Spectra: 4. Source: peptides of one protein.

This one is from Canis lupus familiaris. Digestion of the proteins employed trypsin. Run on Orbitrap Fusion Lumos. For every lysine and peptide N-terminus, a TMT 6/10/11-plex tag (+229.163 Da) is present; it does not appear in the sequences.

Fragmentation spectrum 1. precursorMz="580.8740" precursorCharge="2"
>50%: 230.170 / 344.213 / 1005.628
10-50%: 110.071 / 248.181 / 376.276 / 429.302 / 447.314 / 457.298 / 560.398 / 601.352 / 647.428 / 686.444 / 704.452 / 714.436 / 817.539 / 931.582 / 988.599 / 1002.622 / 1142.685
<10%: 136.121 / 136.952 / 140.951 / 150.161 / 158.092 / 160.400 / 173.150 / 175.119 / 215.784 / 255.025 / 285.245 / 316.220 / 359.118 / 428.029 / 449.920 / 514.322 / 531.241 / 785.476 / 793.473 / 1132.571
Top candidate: NLGSIAK (almost certain)
Interpreted peaks:
230.170 → whole tag
316.220 → a1
344.213 → b1
376.276 → y1
429.302 → a2
447.314 → y2
457.298 → b2
514.322 → b3
560.398 → y3
601.352 → b4
647.428 → y4
686.444 → y5-H2O
704.452 → y5
714.436 → b5
785.476 → b6
817.539 → y6

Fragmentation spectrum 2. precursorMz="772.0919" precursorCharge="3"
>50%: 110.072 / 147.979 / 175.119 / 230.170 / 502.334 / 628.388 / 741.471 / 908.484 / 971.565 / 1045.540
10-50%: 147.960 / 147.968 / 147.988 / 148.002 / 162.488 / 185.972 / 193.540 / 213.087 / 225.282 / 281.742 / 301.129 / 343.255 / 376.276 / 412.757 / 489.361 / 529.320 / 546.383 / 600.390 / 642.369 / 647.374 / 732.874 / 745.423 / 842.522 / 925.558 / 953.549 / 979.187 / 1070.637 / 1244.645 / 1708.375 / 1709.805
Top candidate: LEGVLTEVAQHYQDTLIR (almost certain)
Interpreted peaks:
110.072 → Imm-H
175.119 → y1
230.170 → whole tag
301.129 → int(HY)
343.255 → b1
502.334 → y4
529.320 → b3
600.390 → a4
628.388 → b4
741.471 → b5
745.423 → y6
842.522 → b6
908.484 → y7
953.549 → b7-H2O
971.565 → b7
1045.540 → y8
1070.637 → b8
1244.645 → y10

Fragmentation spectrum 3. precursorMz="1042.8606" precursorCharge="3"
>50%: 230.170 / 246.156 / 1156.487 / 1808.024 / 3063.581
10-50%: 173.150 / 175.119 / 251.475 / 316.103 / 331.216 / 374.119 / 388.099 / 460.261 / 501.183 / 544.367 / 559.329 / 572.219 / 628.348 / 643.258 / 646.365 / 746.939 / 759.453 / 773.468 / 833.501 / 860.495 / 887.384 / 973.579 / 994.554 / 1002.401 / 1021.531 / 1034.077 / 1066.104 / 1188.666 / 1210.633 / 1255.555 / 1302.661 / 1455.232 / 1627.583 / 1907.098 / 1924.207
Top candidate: TEVSLTLTNKFDVPGDENAEM(ox)DAR (almost certain)
Interpreted peaks:
175.119 → y1
230.170 → whole tag
246.156 → y2
331.216 → b1
460.261 → b2
559.329 → b3
628.348 → b4-H2O
646.365 → b4
759.453 → b5
773.468 → b10^2
860.495 → b6
887.384 → y8-CH4SO
973.579 → b7
1021.531 → parent-CH4SO^3
1156.487 → y11-CH4SO
1188.666 → b9
1255.555 → y12-CH4SO
1808.024 → b12
1907.098 → b13

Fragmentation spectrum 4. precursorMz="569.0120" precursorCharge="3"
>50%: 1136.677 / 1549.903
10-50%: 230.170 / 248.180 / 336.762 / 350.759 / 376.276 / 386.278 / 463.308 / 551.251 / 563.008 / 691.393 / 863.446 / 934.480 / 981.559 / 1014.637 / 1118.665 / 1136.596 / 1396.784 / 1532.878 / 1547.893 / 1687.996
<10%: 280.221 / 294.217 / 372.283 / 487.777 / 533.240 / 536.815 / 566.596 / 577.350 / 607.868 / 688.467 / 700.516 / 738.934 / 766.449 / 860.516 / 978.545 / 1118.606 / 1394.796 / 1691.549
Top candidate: KLAAGDNNSK (almost certain)
Interpreted peaks:
230.170 → whole tag
294.217 → b1^2
350.759 → b2^2
376.276 → y1
386.278 → b3^2
463.308 → y2
563.008 → parent-H2O^3
577.350 → y3
691.393 → y4
700.516 → b2
863.446 → y6
934.480 → y7
1014.637 → b6
1118.606 → y9

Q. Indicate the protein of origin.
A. Ras GTPase-activating-like protein IQGAP1 (IQGAP1, A0A8C0RAA7).